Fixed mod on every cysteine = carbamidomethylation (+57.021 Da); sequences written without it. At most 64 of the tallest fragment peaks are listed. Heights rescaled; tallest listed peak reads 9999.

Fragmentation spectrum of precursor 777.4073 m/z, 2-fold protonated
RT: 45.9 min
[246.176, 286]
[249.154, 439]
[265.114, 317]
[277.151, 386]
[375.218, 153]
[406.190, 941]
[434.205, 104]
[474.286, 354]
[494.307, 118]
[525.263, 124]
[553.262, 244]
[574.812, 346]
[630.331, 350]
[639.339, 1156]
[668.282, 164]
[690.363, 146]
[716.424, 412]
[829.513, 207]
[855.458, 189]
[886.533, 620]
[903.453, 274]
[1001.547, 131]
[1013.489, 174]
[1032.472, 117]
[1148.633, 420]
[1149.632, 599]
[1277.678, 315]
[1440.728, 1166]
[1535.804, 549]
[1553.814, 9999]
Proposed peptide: LYEFDGLNKVEVK (99%)
PTMs: none
Elemental formula: C72H112N16O22
Theoretical neutral mass: 1552.8137 Da
Precursor error: -8.8 ppm
Share of listed intensity explained: 90%
Bonds covered: 10 of 12
Order not fixed by the main ion series: N8-K9, V12-K13
Peak assignments:
mz,ion
246.176,y2
375.218,y3
474.286,y4
716.424,y6
829.513,y7
886.533,y8
1001.547,y9
1148.633,y10
574.812,y10(2+)
1277.678,y11
639.339,y11(2+)
1440.728,y12
277.151,b2
406.190,b3
553.262,b4
668.282,b5
630.331,y11-H2O(2+)
249.154,a2
525.263,a4
1553.814,precursor
1149.632,y10 M+1

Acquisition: Digest: trypsin.